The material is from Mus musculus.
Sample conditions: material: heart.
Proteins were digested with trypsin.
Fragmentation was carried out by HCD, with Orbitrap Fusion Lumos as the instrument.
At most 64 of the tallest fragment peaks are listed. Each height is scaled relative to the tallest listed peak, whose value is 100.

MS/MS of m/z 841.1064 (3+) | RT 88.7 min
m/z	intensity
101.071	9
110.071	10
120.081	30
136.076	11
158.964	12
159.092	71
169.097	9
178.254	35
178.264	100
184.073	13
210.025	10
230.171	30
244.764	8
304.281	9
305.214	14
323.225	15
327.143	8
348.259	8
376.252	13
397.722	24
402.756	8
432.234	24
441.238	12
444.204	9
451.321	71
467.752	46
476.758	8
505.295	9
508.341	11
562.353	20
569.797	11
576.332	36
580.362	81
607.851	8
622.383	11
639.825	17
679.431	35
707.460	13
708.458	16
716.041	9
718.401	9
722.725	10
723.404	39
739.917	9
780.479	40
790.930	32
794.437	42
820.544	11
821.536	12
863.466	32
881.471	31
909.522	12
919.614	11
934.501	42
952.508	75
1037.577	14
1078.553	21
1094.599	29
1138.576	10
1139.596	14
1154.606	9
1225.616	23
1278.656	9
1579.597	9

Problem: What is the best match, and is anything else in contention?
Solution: [+304.2071]-AEAFASAWSAMGQETVEK[+304.2071] - 99%

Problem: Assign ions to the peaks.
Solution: y(1) 451.321; y(2) 580.362; y(3) 679.431; y(4) 780.479; y(5) 909.522; y(6) 1037.577; y(7) 1094.599; b(1) 376.252; b(2) 505.295; b(3) 576.332; b(4) 723.404; b(5) 794.437; b(6) 881.471; b(7) 952.508; b(8) 1138.576; b(9) 1225.616; y(2)-H2O 562.353; b(6)-H2O 863.466; b(7)-H2O 934.501; b(10)-H2O 1278.656; a(1) 348.259; imm. Q 101.071; imm. F 120.081; imm. W 159.092; whole tag 305.214

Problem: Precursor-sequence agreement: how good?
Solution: Using the theoretical m/z of 841.1011, one obtains an error of +6.3 ppm.